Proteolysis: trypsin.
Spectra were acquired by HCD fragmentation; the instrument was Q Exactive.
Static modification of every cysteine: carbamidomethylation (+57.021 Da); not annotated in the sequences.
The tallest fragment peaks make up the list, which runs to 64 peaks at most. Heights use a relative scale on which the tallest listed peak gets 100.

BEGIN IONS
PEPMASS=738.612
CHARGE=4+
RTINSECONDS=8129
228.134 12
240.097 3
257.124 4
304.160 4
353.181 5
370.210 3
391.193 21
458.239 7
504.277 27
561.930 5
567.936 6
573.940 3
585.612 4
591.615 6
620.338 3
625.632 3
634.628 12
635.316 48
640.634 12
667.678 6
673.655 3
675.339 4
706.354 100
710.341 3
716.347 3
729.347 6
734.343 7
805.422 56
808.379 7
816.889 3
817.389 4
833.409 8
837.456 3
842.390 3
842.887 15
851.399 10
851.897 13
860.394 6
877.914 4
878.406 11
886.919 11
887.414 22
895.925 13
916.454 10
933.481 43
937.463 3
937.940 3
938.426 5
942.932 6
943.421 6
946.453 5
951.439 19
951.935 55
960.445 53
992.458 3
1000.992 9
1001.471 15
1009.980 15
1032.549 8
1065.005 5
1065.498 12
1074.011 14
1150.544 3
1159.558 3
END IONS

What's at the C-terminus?
R, arginine.

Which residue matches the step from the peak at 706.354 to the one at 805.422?
A gap of 99.068 fits valine (V), residue mass 99.068.

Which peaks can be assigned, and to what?
internal-IN (228.134) | b2-17 (240.097) | b2 (257.124) | y2 (304.160) | b3-17 (353.181) | b3 (370.210) | y3 (391.193) | y8-18^2 (458.239) | y4 (504.277) | b16^3 (573.940) | y5 (635.316) | b18^3 (640.634) | b19^3 (673.655) | y6 (706.354) | b20^3 (716.347) | b13-17^2 (729.347) | y7 (805.422) | b15-17^2 (808.379) | b15^2 (816.889) | b15^2+i (817.389) | b16-18^2 (851.399) | b16-17^2 (851.897) | b17-18^2 (886.919) | b17-17^2 (887.414) | b17^2 (895.925) | y8-17 (916.454) | y8 (933.481) | b18-18^2 (951.439) | b18-17^2 (951.935) | b18^2 (960.445) | b19-17^2 (1001.471) | b19^2 (1009.980) | y9 (1032.549) | b20-18^2 (1065.005) | b20-17^2 (1065.498) | b20^2 (1074.011) | b22-17^2 (1150.544)

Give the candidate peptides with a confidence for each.
QQLINTHQTHGTDTGSAEVQVAMLSER (99%)

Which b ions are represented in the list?
b2, b3, b15, b16, b17, b18, b19 and b20.

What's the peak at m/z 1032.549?
m/z 1032.549 is identified as y9, representing the last 9 residues (VQVAMLSER), charge 1+.

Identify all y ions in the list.
y2, y3, y4, y5, y6, y7, y8 and y9.

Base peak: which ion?
That peak, m/z 706.354, is y6: the last 6 residues (AMLSER), charge 1+.